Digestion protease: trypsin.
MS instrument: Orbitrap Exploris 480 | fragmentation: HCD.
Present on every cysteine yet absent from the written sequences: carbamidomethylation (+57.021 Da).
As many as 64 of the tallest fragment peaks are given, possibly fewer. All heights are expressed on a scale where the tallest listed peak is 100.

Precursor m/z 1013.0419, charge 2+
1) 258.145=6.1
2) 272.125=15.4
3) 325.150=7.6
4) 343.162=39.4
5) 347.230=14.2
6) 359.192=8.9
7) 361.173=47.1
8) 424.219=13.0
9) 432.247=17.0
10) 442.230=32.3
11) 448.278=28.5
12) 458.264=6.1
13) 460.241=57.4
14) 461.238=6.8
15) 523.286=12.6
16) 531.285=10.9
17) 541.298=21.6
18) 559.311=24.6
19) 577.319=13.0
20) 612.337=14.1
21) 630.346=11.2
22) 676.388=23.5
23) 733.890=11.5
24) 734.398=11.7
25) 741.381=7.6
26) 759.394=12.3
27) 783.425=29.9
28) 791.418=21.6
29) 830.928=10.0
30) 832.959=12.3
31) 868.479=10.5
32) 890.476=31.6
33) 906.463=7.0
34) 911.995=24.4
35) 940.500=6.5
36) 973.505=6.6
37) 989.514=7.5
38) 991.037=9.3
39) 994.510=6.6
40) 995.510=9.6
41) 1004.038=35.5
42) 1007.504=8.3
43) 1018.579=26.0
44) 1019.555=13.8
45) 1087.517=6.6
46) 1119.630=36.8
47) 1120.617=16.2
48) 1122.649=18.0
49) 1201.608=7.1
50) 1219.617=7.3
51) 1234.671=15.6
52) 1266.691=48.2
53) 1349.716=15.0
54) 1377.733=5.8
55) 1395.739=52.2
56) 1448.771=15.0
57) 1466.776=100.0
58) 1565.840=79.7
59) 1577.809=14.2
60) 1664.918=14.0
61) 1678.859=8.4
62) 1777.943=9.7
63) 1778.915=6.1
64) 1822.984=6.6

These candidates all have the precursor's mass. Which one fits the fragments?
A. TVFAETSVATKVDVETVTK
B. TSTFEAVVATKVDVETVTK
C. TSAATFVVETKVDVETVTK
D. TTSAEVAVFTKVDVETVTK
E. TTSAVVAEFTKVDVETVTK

Best fit: E
The b and y ions that match come to 16 for A, 17 for B, 16 for C, 24 for D and 31 for E.

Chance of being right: 99%
Marked peaks: y3 347.230, y4 448.278, y5 577.319, y6 676.388, y7 791.418, y8 890.476, y9 1018.579, y10 1119.630, y11 1266.691, y12 1395.739, y13 1466.776, y13++ 733.890, y14 1565.840, y14++ 783.425, y15 1664.918, y15++ 832.959, y16++ 868.479, y17 1822.984, y17++ 911.995, b4 361.173, b5 460.241, b6 559.311, b7 630.346, b8 759.394, b9 906.463, b10 1007.504, b12 1234.671, b14 1448.771, b15 1577.809, b16 1678.859, b17 1777.943, y12-H2O 1377.733, b3-H2O 272.125, b4-H2O 343.162, b5-H2O 442.230, b6-H2O 541.298, b7-H2O 612.337, b8-H2O 741.381, b16-H2O++ 830.928, a5 432.247, prec-H2O++ 1004.038, internal SAV 258.145, internal TSAV 359.192, y13++ isotope 734.398